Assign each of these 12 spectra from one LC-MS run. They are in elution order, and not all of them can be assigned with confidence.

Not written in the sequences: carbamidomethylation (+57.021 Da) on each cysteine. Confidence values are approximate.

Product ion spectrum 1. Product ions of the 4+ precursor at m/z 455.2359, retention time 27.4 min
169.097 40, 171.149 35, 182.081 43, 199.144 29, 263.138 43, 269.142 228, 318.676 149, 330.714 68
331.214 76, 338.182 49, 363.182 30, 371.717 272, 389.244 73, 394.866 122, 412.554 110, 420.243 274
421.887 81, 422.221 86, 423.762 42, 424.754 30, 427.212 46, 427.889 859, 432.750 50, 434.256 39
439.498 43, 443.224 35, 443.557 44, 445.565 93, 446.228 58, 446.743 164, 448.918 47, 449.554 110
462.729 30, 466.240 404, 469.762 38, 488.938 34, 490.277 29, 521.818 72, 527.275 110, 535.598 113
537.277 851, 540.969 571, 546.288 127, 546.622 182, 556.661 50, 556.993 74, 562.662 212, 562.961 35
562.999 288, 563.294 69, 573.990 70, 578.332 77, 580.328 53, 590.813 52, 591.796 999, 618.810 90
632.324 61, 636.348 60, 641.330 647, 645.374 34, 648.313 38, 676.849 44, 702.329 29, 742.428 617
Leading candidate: RGPREALSADEVAQRY (confidence 99%)
Molecular formula: C76H124N26O26 | Precursor mass error: -1.9 ppm | Species: Chlamydomonas reinhardtii | Precursor neutral mass: 1816.914 Da
Marked peaks:
b11++	591.796
b12+++	427.889
y4	537.277
b12++	641.330
y3	466.240
y4++	269.142
b15+++ isotope	546.622
y5++	318.676
b15+++	546.288
b11+++	394.866
b10++	527.275
b12-H2O++	632.324
y5	636.348
y2	338.182
b13++	676.849
y1	182.081
b9++	469.762

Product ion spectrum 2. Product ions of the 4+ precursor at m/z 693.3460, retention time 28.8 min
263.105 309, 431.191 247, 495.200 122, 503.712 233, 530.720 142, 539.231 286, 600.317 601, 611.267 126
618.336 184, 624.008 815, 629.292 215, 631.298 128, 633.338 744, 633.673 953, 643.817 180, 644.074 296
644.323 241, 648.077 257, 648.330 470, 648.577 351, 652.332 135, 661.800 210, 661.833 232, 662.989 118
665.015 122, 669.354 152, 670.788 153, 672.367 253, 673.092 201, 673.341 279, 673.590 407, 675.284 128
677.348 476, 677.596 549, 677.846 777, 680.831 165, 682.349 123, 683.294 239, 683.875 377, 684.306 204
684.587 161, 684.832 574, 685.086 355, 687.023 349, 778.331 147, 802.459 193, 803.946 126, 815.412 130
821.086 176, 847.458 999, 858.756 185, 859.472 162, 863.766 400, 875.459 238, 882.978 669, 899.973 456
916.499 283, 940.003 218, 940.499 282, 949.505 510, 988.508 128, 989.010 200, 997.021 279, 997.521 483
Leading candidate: AARM(ox)NAM(ox)NNASDNAKELKKGLTVQY (confidence 90%)
Molecular formula: C114H192N36O40S2 | Precursor mass error: +0.4 ppm | Species: Chlamydomonas reinhardtii | Precursor neutral mass: 2769.355 Da
Marked peaks:
y15++	847.458
prec-CH4SO++++ 2nd isotope	677.846
y16++	882.978
prec-CH4SO++++ isotope	677.596
y18++ isotope	997.521
prec-CH4SO++++	677.348
b24+++	863.766
b10++	539.231
y17++ isotope	940.499
y18++	997.021
b9++	503.712
y17++	940.003
y18-NH3++ isotope	989.010
b23+++	821.086
b7	778.331
b10-NH3++	530.720
b6	631.298
y18-NH3++	988.508
y14++	803.946
y18+++	665.015
b9-NH3++	495.200

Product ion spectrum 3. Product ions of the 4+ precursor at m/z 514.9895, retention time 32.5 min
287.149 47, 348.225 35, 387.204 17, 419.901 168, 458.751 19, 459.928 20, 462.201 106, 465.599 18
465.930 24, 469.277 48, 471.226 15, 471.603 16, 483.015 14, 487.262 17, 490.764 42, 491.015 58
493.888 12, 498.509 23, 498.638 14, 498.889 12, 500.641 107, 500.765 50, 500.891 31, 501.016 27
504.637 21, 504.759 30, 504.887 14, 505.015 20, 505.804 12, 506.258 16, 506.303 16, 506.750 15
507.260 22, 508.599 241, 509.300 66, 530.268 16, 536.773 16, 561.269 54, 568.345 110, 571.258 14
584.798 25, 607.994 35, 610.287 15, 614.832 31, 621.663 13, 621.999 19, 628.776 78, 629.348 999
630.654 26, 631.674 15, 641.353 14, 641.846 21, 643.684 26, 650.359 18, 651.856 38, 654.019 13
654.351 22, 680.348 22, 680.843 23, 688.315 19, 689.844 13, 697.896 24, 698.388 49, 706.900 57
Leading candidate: TDKIDDIDDEACKKEVY (confidence 90%)
Molecular formula: C86H137N21O35S | Precursor mass error: -0.9 ppm | Species: Chlamydomonas reinhardtii | Precursor neutral mass: 2055.929 Da
Marked peaks:
y10++	628.776
b5++	287.149
b6	688.315
y9++	571.258

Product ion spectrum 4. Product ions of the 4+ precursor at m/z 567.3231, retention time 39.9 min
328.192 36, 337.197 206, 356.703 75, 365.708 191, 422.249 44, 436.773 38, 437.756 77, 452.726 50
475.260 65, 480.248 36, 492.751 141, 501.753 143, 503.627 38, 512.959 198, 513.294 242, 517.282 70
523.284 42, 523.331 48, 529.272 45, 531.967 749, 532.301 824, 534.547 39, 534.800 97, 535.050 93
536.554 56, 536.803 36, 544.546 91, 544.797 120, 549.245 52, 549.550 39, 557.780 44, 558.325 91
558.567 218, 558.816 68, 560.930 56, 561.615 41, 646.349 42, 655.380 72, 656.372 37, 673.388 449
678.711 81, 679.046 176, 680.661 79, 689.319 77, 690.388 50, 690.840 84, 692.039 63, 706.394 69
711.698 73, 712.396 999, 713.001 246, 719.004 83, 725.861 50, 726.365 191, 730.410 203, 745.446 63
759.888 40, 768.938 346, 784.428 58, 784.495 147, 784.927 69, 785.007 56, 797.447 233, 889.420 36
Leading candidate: LAKNPGSGPRFVAGAIGPTNKTL (confidence 60%)
Precursor neutral mass: 2265.263 Da
Marked peaks:
b15++	712.396
b17+++ isotope	532.301
b17+++	531.967
y6	673.388
b16++	768.938
b16+++ isotope	513.294
b17++	797.447
y6++	337.197
y7	730.410
b16+++	512.959
y7++	365.708
b21+++ isotope	679.046
y5-H2O	558.325
b21+++	678.711
y7-H2O++	356.703
y6-H2O	655.380
b15+++	475.260
y8++	422.249
y6-H2O++	328.192

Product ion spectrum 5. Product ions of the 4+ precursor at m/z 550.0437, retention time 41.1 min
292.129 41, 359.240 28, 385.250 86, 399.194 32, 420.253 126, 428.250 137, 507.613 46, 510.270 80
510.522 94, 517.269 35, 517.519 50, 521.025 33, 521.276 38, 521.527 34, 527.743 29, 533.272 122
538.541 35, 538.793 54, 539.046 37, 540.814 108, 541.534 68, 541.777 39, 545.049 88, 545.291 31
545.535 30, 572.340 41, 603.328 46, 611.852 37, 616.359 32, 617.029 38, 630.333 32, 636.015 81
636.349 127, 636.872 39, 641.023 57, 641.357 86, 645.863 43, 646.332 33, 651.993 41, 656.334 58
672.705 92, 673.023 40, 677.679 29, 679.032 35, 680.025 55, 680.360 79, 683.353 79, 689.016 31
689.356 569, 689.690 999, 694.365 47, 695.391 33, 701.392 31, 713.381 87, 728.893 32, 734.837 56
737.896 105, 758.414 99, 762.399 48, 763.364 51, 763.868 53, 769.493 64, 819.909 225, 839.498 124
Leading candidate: YQKYVDEQSKQQIKDALL (confidence 90%)
Molecular formula: C98H157N25O32 | Precursor mass error: +1.4 ppm | Species: Chlamydomonas reinhardtii | Precursor neutral mass: 2196.146 Da
Marked peaks:
b17+++ isotope	689.690
b17+++	689.356
b13++	819.909
internal IKDA	428.250
y16+++ isotope	636.349
y16+++	636.015
b12++ isotope	763.868
b12++	763.364
y10++	572.340
b2	292.129
b6++	399.194
prec-H2O++++	545.535
b8++	527.743

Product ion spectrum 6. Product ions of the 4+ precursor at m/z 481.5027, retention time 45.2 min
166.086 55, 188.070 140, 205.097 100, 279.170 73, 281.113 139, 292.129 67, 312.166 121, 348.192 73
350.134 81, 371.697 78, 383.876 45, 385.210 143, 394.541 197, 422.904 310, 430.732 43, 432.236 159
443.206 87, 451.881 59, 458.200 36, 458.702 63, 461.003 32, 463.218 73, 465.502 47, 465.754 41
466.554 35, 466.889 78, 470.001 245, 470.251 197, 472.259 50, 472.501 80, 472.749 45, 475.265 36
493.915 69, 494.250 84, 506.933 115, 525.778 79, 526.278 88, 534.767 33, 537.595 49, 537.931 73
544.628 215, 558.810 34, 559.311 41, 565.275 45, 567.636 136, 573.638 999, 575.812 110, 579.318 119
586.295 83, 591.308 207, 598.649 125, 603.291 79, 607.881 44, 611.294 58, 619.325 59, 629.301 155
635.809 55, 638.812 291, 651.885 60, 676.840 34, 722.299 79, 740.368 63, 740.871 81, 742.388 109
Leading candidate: ARM(ox)LDHKEALISHLSW (confidence 90%)
Molecular formula: C85H135N25O24S | Precursor mass error: -0.8 ppm | Species: Chlamydomonas reinhardtii | Precursor neutral mass: 1921.982 Da
Marked peaks:
b15+++	573.638
b14+++	544.628
b10++	591.308
b10+++	394.541
b4-H2O	470.251
b11+++	432.236
y5	629.301
b13+++	506.933
y6	742.388
y1	205.097
b5	603.291
y6++	371.697
y2	292.129
y5-H2O	611.294
prec-CH4SO++++	465.502
prec-CH4SO++++ isotope	465.754
b9++	534.767

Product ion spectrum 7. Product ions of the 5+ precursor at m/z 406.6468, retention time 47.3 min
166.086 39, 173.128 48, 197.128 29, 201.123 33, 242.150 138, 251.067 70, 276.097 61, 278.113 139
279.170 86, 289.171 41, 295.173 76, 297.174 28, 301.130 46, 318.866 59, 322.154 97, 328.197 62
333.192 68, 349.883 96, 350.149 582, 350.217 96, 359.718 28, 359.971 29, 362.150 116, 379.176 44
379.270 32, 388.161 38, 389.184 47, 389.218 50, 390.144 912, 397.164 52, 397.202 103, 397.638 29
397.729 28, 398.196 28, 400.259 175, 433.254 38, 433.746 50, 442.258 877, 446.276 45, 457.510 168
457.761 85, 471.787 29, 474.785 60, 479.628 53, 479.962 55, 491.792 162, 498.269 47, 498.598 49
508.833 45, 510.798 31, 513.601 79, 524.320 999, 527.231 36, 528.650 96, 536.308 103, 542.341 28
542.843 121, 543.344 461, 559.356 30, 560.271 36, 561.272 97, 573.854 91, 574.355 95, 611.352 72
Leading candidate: IKQVRNSGVVKVQFIKW (confidence 90%)
Molecular formula: C95H157N27O22 | Precursor mass error: -1.0 ppm | Species: Chlamydomonas reinhardtii | Precursor neutral mass: 2028.198 Da
Marked peaks:
y8++	524.320
b8++	442.258
b9++	491.792
y8+++	349.883
y8+++ isotope	350.217
b14+++	528.650
y9++ isotope	574.355
y9++	573.854
b8+++	295.173
y2	333.192
b9+++	328.197
y7++	474.785
b13+++ isotope	479.962
b13+++	479.628
internal QFI	389.218
b8-NH3++	433.746
y3	446.276
b8-H2O++	433.254
y4++	297.174

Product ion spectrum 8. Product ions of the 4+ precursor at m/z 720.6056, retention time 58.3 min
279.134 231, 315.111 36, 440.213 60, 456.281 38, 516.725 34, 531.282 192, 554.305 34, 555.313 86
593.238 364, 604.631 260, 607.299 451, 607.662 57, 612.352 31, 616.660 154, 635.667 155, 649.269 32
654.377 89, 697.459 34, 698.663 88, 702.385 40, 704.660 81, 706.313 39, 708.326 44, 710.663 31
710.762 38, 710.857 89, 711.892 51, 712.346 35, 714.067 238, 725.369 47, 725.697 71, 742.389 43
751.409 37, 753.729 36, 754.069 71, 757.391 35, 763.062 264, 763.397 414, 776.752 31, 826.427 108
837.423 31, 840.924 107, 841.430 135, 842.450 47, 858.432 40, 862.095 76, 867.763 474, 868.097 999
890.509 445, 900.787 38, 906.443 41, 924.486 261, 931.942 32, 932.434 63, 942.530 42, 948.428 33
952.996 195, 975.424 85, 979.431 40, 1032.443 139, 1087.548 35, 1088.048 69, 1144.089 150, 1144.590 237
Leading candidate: AANLGARTRAQLPGNCPVGPDGLPGCPY (confidence 90%)
Molecular formula: C122H195N39O38S2 | Precursor mass error: -1.2 ppm | Precursor neutral mass: 2878.393 Da
Marked peaks:
b26+++ isotope	868.097
b26+++	867.763
b23+++ isotope	763.397
y5	593.238
b23+++	763.062
b18++	924.486
b23++ isotope	1144.590
y2	279.134
b19++	952.996
b19+++	635.667
b18+++	616.660
b23++	1144.089
y10	1032.443
b16++	826.427
y9	975.424
b22++ isotope	1088.048
b22+++	725.369
internal PGC	315.111
b22++	1087.548
b12++	612.352

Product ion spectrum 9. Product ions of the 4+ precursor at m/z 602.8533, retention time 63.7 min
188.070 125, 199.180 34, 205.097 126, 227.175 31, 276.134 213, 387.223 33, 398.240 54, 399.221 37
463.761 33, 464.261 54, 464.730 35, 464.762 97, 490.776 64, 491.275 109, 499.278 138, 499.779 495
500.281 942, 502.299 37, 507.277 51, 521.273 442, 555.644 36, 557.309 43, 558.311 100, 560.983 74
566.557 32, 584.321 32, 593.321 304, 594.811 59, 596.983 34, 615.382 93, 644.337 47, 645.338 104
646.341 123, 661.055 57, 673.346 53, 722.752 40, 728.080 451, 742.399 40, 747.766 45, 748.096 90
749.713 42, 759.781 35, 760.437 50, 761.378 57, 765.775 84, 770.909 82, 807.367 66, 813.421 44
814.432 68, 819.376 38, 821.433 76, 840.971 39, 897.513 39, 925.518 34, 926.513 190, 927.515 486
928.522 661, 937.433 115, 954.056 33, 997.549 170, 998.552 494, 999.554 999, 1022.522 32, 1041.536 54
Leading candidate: ILSNPPKEILNKM(ox)VSIIKGQGL (confidence 90%)
Molecular formula: C108H190N28O31S | Precursor mass error: -1.3 ppm | Species: Chlamydomonas reinhardtii | Precursor neutral mass: 2407.384 Da
Marked peaks:
y20+++	728.080
y6	615.382
y21+++	765.775
b15+++	560.983
y18+++	661.055
b16++	897.513
b15++	840.971
y5	502.299
a2	199.180
b17++	954.056
b2	227.175

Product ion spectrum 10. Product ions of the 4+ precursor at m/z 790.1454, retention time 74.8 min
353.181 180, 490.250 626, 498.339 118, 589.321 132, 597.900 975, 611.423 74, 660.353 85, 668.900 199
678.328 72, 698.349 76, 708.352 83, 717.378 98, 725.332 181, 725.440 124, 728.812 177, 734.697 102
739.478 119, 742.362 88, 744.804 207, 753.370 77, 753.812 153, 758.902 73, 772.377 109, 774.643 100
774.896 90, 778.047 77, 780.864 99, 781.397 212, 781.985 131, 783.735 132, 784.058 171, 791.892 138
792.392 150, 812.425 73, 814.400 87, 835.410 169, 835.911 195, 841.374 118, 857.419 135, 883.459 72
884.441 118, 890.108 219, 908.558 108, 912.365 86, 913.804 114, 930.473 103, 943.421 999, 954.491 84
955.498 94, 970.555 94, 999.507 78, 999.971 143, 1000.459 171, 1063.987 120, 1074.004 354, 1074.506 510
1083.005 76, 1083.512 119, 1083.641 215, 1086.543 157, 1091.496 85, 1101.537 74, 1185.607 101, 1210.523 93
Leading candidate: AGAGAAAATAVAAGGDATQVSPTLGTSGASGAVPSSSL (confidence 60%)
Precursor neutral mass: 3156.552 Da
Marked peaks:
y5	490.250
y6	589.321
y8	717.378
b13 isotope	955.498
y7	660.353
b13	954.491
b11	812.425
b12	883.459

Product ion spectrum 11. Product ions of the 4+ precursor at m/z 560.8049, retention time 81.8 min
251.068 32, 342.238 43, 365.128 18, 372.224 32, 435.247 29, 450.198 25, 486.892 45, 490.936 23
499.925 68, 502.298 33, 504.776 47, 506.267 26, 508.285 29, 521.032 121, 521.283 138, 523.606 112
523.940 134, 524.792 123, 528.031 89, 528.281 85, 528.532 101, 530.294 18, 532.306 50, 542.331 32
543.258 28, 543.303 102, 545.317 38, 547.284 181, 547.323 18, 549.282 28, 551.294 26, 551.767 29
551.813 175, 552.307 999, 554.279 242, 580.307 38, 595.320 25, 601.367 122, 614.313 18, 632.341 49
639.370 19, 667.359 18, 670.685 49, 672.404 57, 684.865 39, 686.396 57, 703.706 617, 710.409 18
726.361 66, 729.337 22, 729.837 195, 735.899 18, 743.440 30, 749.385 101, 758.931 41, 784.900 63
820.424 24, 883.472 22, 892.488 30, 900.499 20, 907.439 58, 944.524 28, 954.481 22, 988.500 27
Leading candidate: AALREDAERTAAIEAAVRDVL (confidence 90%)
Molecular formula: C94H162N30O33 | Precursor mass error: -0.7 ppm | Precursor neutral mass: 2239.190 Da
Marked peaks:
b20+++	703.706
b16+++	547.284
b15+++ isotope	523.940
y5	601.367
b15+++	523.606
b14++	749.385
b14+++	499.925
b15++	784.900
y6	672.404
b19+++	670.685
b18+++	632.341
b13++	684.865
b17+++	580.307
y4	502.298
y7++	372.224
y7	743.440
b16++	820.424

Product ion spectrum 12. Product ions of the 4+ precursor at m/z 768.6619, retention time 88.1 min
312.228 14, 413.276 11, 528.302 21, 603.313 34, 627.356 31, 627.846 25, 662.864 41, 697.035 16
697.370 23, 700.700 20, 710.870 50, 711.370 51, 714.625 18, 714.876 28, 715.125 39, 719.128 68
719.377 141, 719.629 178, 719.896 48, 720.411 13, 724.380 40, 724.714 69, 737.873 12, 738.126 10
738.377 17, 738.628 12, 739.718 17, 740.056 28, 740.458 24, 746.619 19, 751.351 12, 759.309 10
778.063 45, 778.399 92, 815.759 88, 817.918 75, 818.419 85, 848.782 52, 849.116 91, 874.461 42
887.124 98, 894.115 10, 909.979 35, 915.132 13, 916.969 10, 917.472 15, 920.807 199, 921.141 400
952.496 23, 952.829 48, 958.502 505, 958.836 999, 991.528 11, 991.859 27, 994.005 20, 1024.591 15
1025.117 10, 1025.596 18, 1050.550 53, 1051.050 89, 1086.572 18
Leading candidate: VVITDVIDQNRALVDFPEQERRVVNF (confidence 99%)
Molecular formula: C136H219N39O42 | Precursor mass error: -0.5 ppm | Species: Chlamydomonas reinhardtii | Precursor neutral mass: 3070.618 Da
Marked peaks:
y24+++ isotope	958.836
y24+++	958.502
y23+++ isotope	921.141
y23+++	920.807
y24++++ 2nd isotope	719.629
y24++++ isotope	719.377
y22+++	887.124
y19+++ isotope	778.399
y21+++ isotope	849.116
y20+++	815.759
y13++ isotope	818.419
y13++	817.918
y24++++	719.128
y21+++	848.782
y11++ isotope	711.370
y11++	710.870
y19+++	778.063
y14++	874.461
b12++	662.864
y15++	909.979
y18+++ isotope	740.056
y25+++ isotope	991.859
b7	740.458
y17+++ isotope	697.370
b5	528.302
y18+++	739.718
y17+++	697.035
b3	312.228
b4	413.276
y25+++	991.528

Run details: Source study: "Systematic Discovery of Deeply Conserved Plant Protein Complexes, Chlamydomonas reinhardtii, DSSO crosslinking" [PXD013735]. Sample: Chlamydomonas reinhardtii. Conditions of this sample: run type: fraction series; strain: UTEX 90; material: whole-cell native extract; treatment: DSSO crosslinking (0.5 mM, 1 hour); extract: size exclusion chromatography fraction of native extract; fraction: SEC fraction 6. Enzymatic digestion was performed using chymotrypsin. Data were collected with CID fragmentation on Orbitrap Fusion Lumos.